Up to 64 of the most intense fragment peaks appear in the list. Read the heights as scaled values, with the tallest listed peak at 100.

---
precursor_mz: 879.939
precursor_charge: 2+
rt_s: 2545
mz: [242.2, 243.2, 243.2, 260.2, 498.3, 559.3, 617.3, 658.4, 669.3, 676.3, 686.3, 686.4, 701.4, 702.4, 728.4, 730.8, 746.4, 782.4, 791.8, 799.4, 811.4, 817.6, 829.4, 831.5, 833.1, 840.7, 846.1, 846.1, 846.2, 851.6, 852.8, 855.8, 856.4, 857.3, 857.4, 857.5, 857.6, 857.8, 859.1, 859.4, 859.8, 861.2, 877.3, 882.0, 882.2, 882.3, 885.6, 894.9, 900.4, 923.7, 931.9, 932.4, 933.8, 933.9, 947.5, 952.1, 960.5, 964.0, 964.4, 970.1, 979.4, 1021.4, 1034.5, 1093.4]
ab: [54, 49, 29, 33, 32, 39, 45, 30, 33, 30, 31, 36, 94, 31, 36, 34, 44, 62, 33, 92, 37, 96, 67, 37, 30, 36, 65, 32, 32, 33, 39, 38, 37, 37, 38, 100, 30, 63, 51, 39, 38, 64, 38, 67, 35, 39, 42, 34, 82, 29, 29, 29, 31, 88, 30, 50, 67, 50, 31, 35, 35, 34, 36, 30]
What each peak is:
| m/z | ion |
|---|---|
| 242.2 | y2-H2O |
| 260.2 | y2 |
| 617.3 | y5 |
| 658.4 | a6 |
| 669.3 | b6-NH3 |
| 686.4 | b6 |
| 746.4 | y6 |
| 799.4 | b7 |
| 859.4 | y7 |
| 900.4 | b8 |
| 960.5 | y8 |
Top hit: QDLTNNITLEDLEQL [0.90]
Chemical formula: C74H123N19O30; Calculated monoisotopic mass: 1757.8683 Da; Species: Homo sapiens

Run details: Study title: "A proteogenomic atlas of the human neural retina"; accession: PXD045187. Sample source (organism): Homo sapiens. Sample details: material: neural retina; clinical group: healthy (no visual impairment). The peptides come from proteins digested with chymotrypsin. Note that the instrument was timsTOF Pro 2. Fragments were measured at unit resolution, so match them within 0.5 m/z.